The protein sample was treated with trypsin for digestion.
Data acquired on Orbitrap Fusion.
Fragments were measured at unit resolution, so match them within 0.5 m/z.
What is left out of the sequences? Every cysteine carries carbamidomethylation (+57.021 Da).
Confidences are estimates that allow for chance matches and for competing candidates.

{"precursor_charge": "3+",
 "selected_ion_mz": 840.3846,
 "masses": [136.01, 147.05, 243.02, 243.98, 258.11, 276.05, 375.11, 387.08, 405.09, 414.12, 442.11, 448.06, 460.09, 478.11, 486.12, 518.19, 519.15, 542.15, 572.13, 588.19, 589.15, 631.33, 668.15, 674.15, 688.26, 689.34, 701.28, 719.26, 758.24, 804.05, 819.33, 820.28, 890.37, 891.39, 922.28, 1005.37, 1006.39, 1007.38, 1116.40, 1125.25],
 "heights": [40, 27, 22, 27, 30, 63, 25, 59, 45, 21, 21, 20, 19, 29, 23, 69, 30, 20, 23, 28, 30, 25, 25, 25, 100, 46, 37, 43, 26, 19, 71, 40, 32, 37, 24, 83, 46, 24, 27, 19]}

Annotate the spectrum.
136.01 -> immonium Y, 147.05 -> y1, 258.11 -> y2-H2O, 276.05 -> y2, 387.08 -> y3-H2O, 405.09 -> y3, 460.09 -> b5-H2O, 478.11 -> b5, 518.19 -> y4, 519.15 -> y4 isotope, 588.19 -> b6-H2O, 589.15 -> b6-NH3, 631.33 -> y5, 688.26 -> y6, 689.34 -> y6 isotope, 701.28 -> b7-H2O, 719.26 -> b7, 758.24 -> b8-H2O or b14++, 819.33 -> y7, 820.28 -> y7 isotope, 890.37 -> y8, 922.28 -> b9-NH3, 1005.37 -> y9, 1006.39 -> y9 isotope, 1116.40 -> y10-NH3

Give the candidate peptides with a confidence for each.
1. FGTGDQIGYADNFQDAMGILEEK | confident

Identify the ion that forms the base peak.
That peak, m/z 688.26, is y6: the last 6 residues (GILEEK), charge 1+.

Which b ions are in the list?
b5 and b7.

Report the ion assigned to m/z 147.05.
It is y1 at m/z 147.05: the last residue (K), charge 1+.

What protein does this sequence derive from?
Flavodoxin (fld, O52659), residues 88 to 110.